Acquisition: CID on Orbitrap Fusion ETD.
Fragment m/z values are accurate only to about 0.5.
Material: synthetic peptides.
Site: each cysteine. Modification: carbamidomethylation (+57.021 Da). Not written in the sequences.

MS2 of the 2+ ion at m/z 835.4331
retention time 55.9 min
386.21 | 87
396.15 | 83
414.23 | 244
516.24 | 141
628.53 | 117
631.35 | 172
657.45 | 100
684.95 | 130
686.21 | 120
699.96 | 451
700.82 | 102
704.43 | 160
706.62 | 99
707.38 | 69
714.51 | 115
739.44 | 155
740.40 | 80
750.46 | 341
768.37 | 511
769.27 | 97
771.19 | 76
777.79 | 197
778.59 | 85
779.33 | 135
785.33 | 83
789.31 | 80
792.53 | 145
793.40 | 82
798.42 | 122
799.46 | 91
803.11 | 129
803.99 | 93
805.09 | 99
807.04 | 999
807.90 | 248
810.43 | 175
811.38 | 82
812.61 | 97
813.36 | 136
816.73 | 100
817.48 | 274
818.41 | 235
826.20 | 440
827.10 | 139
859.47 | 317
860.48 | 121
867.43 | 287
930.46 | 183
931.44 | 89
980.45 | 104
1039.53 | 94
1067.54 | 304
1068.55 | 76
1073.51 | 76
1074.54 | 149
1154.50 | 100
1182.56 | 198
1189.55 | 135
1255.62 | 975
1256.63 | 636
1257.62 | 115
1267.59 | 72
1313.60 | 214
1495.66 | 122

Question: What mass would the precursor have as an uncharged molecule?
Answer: Computed: 1668.852 Da. Method: (m/z − 1.00728) × 2.

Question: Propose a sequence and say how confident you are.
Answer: AVSVMDSLVHDILDR, probability 0.99

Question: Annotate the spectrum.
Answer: 516.24 (y4), 631.35 (y5), 768.37 (y6), 867.43 (y7), 980.45 (y8), 1067.54 (y9), 1182.56 (y10), 1313.60 (y11), 657.45 (y11(2+)), 750.46 (y13(2+)), 1039.53 (b10), 1154.50 (b11), 1267.59 (b12), 1495.66 (b14), 386.21 (y3-17), 785.33 (b8-18), 826.20 (p-18(2+)), 769.27 (y6 13C), 1068.55 (y9 13C)

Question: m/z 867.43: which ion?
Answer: The ion at m/z 867.43 is y7, corresponding to the last 7 residues (VHDILDR), charge 1+.